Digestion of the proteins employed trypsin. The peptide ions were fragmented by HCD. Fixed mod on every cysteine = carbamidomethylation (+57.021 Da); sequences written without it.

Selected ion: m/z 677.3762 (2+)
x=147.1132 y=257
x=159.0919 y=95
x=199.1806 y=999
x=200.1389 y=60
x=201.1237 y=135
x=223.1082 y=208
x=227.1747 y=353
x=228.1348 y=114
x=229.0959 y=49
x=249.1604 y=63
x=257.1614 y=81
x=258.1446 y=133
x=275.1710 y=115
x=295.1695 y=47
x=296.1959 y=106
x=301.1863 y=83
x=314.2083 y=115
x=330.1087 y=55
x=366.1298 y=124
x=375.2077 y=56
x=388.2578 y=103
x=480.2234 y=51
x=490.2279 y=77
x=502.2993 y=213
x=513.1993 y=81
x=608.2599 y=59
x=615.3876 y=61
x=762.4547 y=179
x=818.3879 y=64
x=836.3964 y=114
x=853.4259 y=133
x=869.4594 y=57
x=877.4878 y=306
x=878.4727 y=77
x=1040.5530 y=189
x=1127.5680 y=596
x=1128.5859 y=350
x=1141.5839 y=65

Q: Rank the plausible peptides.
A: LLSYDFLNIQK
ID confidence: very high

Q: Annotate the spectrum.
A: 147.1132 y1, 199.1806 a2, 200.1389 internal LN-CO, 201.1237 internal LS, 227.1747 b2, 228.1348 internal LN, 257.1614 y2-H2O, 258.1446 y2-NH3, 275.1710 y2, 296.1959 b3-H2O, 314.2083 b3, 366.1298 internal SYD, 388.2578 y3, 490.2279 internal DFLN, 502.2993 y4, 513.1993 internal SYDF, 615.3876 y5, 762.4547 y6, 877.4878 y7, 1040.5530 y8, 1127.5680 y9

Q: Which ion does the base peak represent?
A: You are looking at a2 at m/z 199.1806, which corresponds to the first 2 residues (LL), charge 1+, minus CO.

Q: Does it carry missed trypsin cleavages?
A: Missed sites: 0.